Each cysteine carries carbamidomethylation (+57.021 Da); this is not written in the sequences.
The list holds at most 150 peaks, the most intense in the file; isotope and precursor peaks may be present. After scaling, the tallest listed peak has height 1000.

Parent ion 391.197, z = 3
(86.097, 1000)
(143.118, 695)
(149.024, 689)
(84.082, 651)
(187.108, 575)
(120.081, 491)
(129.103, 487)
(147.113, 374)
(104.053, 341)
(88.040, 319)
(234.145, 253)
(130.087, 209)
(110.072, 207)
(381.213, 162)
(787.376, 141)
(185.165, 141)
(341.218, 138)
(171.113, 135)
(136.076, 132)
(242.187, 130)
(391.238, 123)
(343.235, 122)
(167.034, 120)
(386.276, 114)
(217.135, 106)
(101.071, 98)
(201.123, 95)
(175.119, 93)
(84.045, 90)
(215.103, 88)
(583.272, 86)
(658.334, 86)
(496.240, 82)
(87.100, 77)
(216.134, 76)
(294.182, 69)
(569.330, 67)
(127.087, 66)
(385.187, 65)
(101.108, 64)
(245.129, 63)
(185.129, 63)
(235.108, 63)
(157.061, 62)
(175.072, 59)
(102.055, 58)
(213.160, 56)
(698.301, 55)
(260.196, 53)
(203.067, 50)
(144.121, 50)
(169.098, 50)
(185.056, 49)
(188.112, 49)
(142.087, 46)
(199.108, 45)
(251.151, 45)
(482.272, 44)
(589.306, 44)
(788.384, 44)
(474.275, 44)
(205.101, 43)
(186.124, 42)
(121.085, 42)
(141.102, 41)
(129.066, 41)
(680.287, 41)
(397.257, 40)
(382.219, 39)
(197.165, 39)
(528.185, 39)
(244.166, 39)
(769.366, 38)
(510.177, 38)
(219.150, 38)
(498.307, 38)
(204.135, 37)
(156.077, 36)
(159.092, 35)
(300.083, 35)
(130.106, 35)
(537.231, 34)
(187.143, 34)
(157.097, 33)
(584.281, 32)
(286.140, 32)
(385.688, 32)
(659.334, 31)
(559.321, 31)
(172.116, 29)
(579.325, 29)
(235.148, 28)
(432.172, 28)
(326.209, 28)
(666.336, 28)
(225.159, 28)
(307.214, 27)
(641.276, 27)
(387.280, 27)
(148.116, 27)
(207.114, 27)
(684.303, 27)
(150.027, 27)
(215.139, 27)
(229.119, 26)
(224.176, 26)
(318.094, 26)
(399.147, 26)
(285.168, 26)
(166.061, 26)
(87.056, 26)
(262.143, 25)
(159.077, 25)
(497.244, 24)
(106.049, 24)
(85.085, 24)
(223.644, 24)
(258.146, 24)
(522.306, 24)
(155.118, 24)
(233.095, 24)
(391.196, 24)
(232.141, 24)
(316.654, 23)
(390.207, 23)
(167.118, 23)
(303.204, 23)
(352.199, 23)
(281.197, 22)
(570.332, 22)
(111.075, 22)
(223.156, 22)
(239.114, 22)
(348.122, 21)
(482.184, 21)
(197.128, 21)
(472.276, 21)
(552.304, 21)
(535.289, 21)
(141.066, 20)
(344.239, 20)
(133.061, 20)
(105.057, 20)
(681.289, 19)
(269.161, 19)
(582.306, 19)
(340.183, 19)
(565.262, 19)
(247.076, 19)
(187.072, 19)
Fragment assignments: 84.08 imm. K-NH3, 85.09 imm. K-NH3 iso1, 86.10 imm. L/I, 87.10 imm. L/I iso1, 88.04 imm. D, 101.11 a1+, 104.05 imm. M, 105.06 imm. M iso1, 120.08 imm. F, 121.09 imm. F iso1, 129.10 y1-H2O+, 130.09 y1-NH3+, 130.11 y1-H2O+ iso1, 147.11 y1+, 148.12 y1+ iso1, 216.13 y2-H2O+, 224.18 b2-H2O+, 225.16 b2-NH3+, 234.15 y2+, 235.15 y2+ iso1, 242.19 b2+, 300.08 int DSD-H2O, 318.09 int DSD, 326.21 b3-NH3+, 343.24 b3+, 344.24 b3+ iso1, 348.12 int TMD, 381.21 y3+, 382.22 y3+ iso1, 385.19 precursor-H2O+++, 391.20 precursor+++, 474.28 b4+, 496.24 y4+, 497.24 y4+ iso1, 565.26 y5-H2O+, 583.27 y5+, 584.28 y5+ iso1, 589.31 b5+, 680.29 y6-H2O+, 681.29 y6-H2O+ iso1, 698.30 y6+
Proposed sequence: KLTMDSDFSK
Confidence: high
Also possible: nothing close
Molecular formula: C50H82N12O18S | Calculated monoisotopic mass: 1170.5591 Da | Explained intensity: 45% | Bond coverage: 8 of 9 | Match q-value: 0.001 | Observed mass: 1170.569 Da | Stretches of unproven order: K1-L2

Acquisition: Digestion enzyme: trypsin. Fragment ions were generated by HCD.